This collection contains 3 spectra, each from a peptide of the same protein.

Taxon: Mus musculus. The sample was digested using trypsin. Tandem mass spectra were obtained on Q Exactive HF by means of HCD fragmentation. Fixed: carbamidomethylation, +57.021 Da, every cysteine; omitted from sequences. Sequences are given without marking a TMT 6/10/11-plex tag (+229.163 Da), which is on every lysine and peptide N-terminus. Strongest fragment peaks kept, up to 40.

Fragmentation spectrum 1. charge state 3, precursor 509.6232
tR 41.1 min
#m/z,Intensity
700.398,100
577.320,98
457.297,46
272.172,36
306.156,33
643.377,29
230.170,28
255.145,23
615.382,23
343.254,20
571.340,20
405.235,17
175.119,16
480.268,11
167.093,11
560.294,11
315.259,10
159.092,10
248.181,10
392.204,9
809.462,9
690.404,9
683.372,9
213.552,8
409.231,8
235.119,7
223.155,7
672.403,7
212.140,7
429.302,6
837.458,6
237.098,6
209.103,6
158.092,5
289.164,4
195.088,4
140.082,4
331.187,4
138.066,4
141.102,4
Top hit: LNWGHIPAHPR
Confidence in the match: very strong
Alternative assignments: -
Interpreted peaks: 175.12 (y1); 272.17 (y2); 409.23 (y3); 480.27 (y4); 577.32 (y5); 289.16 (y5^2+); 690.40 (y6); 343.25 (b1); 457.30 (b2); 643.38 (b3); 700.40 (b4); 837.46 (b5); 158.09 (y1-NH3); 255.15 (y2-NH3); 392.20 (y3-NH3); 560.29 (y5-NH3); 683.37 (b4-NH3); 315.26 (a1); 429.30 (a2); 615.38 (a3); 672.40 (a4); 809.46 (a5); 167.09 (internal GH-CO); 195.09 (internal GH); 209.10 (internal AH); 235.12 (internal HP); 306.16 (internal PAH); 159.09 (imm. W); 230.17 (cleaved tag)

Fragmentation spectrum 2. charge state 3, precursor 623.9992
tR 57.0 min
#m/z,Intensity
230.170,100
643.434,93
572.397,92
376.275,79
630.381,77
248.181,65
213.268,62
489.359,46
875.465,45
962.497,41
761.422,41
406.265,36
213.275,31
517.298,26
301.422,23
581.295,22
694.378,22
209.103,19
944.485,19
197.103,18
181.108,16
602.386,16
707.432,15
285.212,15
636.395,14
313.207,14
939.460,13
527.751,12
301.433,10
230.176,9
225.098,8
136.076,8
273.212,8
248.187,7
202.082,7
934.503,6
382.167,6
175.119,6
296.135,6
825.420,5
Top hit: M[+15.9949]FGLMNSHAM[+15.9949]LK
Confidence in the match: very strong
Alternative assignments: -
Interpreted peaks: 376.28 (y1); 489.36 (y2); 636.40 (y3); 707.43 (y4); 581.30 (b3); 694.38 (b4); 825.42 (b5); 939.46 (b6); 572.40 (y3-CH4SO); 643.43 (y4-CH4SO); 517.30 (b3-CH4SO); 630.38 (b4-CH4SO); 761.42 (b5-CH4SO); 875.47 (b6-CH4SO); 962.50 (b7-CH4SO); 230.17 (cleaved tag)

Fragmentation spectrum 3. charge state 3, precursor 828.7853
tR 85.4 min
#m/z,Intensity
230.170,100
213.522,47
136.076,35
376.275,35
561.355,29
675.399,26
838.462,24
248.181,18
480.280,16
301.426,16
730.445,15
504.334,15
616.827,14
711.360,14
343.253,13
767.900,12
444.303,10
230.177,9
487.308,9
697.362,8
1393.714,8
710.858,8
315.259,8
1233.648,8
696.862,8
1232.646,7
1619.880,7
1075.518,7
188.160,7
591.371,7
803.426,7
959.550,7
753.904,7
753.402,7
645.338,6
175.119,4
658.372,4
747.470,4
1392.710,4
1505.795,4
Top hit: ITFRPDSADGMLLYNGQK
Confidence in the match: very strong
Alternative assignments: -
Interpreted peaks: 376.28 (y1); 504.33 (y2); 561.36 (y3); 675.40 (y4); 838.46 (y5); 343.25 (b1); 444.30 (b2); 591.37 (b3); 747.47 (b4); 959.55 (b6); 480.28 (b6^2+); 1232.65 (b9); 616.83 (b9^2+); 645.34 (b10^2+); 710.86 (b11^2+); 487.31 (y2-NH3); 658.37 (y4-NH3); 730.45 (b4-NH3); 315.26 (a1); 136.08 (imm. Y); 230.17 (cleaved tag); 1233.65 (b9 M+1)

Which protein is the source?
Basement membrane-specific heparan sulfate proteoglycan core protein (Hspg2, Q05793).